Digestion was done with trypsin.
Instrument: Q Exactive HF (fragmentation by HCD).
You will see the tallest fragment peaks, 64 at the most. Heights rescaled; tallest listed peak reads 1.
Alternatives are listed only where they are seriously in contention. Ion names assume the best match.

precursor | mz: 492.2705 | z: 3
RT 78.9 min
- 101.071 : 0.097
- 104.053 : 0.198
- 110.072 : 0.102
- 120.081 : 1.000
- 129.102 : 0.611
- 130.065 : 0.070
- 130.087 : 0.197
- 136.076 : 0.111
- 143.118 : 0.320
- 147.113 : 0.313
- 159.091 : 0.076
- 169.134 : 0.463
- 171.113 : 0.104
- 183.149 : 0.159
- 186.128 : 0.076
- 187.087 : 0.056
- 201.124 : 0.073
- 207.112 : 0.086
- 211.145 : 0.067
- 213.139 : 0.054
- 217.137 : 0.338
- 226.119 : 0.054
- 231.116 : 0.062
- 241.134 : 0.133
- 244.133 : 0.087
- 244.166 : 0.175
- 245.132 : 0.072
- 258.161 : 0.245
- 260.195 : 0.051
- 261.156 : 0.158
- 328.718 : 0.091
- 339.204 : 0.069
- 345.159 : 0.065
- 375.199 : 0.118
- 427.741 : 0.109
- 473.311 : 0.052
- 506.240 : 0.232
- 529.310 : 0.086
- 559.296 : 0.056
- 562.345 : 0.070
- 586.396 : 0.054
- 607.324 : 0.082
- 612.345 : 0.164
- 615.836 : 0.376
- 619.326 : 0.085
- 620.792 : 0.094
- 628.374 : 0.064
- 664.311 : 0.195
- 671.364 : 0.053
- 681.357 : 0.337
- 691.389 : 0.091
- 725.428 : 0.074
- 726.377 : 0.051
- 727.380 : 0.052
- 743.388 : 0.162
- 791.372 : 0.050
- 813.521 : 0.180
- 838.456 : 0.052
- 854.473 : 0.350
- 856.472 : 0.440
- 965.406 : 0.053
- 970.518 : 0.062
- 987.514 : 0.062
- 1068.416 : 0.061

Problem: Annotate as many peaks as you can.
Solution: 147.113 y1, 261.156 y2, 375.199 y3, 506.240 y4, 619.326 y5, 791.372 y7, 559.296 y10++, 615.836 y11++, 681.357 y12++, 245.132 b2, 856.472 b8, 129.102 y1-H2O, 130.087 y1-NH3, 244.133 y2-NH3, 607.324 y11-NH3++, 838.456 b8-H2O, 217.137 a2, 104.053 M immonium

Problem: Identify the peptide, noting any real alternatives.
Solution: LMIRGLGDIMNNK - 99%

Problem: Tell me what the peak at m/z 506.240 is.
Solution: The peak at m/z 506.240 is assigned to y4, which represents the last 4 residues (MNNK), charge 1+.